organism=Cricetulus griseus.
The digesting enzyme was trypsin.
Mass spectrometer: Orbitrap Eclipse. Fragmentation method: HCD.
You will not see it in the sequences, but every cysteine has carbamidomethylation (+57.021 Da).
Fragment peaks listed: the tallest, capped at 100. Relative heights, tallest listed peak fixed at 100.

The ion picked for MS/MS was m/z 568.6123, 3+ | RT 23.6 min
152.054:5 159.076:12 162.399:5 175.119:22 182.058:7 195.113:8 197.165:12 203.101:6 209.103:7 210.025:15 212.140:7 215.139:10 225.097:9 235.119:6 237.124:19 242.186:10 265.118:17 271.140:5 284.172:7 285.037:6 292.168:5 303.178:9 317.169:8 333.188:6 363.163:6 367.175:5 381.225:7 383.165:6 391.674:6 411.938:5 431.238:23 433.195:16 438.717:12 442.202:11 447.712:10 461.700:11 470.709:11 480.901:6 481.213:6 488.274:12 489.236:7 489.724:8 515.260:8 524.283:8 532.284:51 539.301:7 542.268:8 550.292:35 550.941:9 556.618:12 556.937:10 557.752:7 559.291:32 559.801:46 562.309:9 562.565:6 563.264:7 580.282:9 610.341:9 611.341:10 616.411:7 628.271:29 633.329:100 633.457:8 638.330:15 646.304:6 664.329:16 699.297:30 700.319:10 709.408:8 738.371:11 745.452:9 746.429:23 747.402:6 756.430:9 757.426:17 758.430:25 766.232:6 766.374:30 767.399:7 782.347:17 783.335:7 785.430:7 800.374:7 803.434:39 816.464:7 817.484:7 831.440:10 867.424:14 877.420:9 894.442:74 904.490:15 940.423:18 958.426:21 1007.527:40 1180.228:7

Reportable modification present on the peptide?
None.

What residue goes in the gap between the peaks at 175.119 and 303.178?
For a gap of 128.059, the match is glutamine (Q), with residue mass 128.059.

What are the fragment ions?
b2 (159.08); y1 (175.12); y2 (303.18); y5 2+ (317.17); b4 (383.17); b9-H2O 2+ (391.67); y3 (431.24); b10-H2O 2+ (442.20); b11-H2O 2+ (470.71); y4-NH3 (515.26); y4 (532.28); b7 (628.27); y5 (633.33); b8 (699.30); y6 (746.43); b9-H2O (782.35); y7-H2O (785.43); y16-NH3 2+ (800.37); y7 (803.43); y8 (904.49); b11-H2O (940.42); b11 (958.43)

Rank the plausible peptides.
SASHSSAATTGLTTQQR
Confidence: confident, 99%
Other possibilities: n/a
Likely also present: KIQQNTFTR/2 at m/z 568.31, with b2 (242.19); y4 (524.28); y5 (638.33); y7 (894.44); y8 (1007.53)